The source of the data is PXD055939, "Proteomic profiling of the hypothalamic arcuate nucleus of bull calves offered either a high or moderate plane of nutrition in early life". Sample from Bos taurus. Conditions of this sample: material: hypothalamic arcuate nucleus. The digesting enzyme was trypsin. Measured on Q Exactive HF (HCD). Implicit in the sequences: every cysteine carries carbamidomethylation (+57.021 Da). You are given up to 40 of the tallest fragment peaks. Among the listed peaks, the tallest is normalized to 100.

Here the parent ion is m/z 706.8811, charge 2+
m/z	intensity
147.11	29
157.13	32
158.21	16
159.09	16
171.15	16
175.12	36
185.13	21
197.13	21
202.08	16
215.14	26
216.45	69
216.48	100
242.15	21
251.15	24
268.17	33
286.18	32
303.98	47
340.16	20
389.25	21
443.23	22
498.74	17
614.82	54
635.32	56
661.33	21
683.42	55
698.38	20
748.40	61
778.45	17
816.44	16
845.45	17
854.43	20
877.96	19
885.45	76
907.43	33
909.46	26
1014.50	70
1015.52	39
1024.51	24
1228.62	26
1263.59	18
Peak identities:
157.13 a2
175.12 y1
185.13 b2
197.13 internal-LT-H2O
215.14 internal-LT
251.15 internal-HI
268.17 b3-H2O
286.18 b3
389.25 y3
443.23 y7^2
498.74 y8-H2O^2
614.82 y10^2
635.32 y5
698.38 precursor-NH3^2
748.40 y6
778.45 b7
885.45 y7
1014.50 y8
1024.51 b9
1228.62 y10
Possible sequences:
1. ALTLEHIMDLTR [0.99]
Modified residues: none
Molecular formula: C61H105N17O19S
Intensity explained: 53%
Backbone bonds with an ion: 8 of 11
Source protein: Cytoplasmic dynein 1 heavy chain 1 (DYNC1H1, E1BDX8)
Residues: 2465-2476
Taxon: Bos taurus
Precursor neutral mass: 1411.748 Da
Residues the ladder does not order: A1-L2, M8-D9, L10-T11